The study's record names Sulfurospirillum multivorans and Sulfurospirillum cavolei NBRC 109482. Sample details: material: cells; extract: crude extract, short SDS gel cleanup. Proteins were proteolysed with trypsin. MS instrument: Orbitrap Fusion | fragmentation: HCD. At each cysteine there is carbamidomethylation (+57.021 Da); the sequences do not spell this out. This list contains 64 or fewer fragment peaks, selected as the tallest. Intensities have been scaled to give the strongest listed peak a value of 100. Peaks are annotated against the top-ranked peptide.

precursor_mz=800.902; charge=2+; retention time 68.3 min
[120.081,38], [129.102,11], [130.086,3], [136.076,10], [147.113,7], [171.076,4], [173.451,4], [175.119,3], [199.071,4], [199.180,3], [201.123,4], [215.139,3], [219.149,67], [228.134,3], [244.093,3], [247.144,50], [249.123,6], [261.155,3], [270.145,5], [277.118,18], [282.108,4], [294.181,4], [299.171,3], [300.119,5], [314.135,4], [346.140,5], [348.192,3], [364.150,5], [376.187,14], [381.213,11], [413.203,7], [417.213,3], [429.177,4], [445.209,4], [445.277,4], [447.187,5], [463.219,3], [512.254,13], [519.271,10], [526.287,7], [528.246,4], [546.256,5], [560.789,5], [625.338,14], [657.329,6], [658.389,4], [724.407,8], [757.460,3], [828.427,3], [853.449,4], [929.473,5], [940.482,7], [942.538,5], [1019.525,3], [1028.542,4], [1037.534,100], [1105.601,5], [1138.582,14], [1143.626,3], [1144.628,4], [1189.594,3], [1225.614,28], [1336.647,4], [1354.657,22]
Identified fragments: imm(F) (120.081), y1-H2O (129.102), y1-NH3 (130.086), y1 (147.113), a2 (219.149), b2 (247.144), int FE-CO (249.123), int FE (277.118), y2 (294.181), int PSE (314.135), int FES-H2O (346.140), a3 (348.192), int FES (364.150), b3 (376.187), y3 (381.213), int PSEV (413.203), b4-H2O (445.209), b4 (463.219), y4 (512.254), y9++ (519.271), int PSEVL (526.287), b5-H2O (546.256), y10-H2O++ (560.789), y5 (625.338), int PSEVLM (657.329), y6 (724.407), y7 (853.449), y8 (940.482), y9-H2O (1019.525), y9 (1037.534), y10 (1138.582), y11 (1225.614), y12-H2O (1336.647), y12 (1354.657)
Proposed peptide: VFESTPSEVLMSFK - 0.99
Modified residues: none; Calculated mass: 1599.7854 Da; Intensity explained: 81%; Bonds covered: 12 of 13; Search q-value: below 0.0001; Protein match: Cysteine--tRNA ligase (cysS, A0AA86ALN0); Organism: Sulfurospirillum multivorans; Neutral mass: 1599.789 Da; Stretches of unproven order: V1-F2